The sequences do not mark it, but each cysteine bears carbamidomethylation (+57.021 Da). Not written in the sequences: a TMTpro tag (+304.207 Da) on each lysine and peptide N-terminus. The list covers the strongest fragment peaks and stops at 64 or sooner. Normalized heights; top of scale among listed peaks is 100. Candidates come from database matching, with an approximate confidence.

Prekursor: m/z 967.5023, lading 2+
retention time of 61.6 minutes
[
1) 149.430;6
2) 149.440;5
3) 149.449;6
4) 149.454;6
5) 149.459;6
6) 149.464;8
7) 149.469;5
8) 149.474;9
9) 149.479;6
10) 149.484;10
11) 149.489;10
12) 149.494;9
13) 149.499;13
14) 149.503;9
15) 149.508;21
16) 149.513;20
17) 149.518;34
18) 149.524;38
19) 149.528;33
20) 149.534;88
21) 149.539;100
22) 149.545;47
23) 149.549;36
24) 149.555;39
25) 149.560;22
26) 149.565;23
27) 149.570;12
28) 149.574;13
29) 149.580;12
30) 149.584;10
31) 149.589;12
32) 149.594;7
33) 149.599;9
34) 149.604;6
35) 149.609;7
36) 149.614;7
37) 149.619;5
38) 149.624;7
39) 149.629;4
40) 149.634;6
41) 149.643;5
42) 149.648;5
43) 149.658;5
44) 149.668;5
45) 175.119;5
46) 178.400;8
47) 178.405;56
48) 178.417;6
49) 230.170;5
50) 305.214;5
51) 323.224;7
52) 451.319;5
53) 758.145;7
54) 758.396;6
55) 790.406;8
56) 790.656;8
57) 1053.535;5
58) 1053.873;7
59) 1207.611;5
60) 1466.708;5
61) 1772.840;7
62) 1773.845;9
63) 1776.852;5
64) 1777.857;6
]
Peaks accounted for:
m/z 175.12: y1
m/z 1207.61: y10
m/z 1466.71: y12
m/z 305.21: cleaved tag
Peptide: YCVYCLAEVSPLR (high)
Modified residues: only the fixed ones
Formula: C80[13C]7H137N19[15N]2O24S2
Monoisotopic mass: 1932.9762 Da
Precursor mass error: +7.1 ppm
Backbone bonds with an ion: 3 of 12
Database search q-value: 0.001
From protein: Transcriptional adapter 2-beta (TADA2B, Q86TJ2)

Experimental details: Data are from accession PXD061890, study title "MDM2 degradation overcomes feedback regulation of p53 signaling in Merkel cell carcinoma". The sample was sourced from Homo sapiens. Proteins were cut into peptides with trypsin. Spectra were recorded on Orbitrap Fusion Lumos using HCD fragmentation.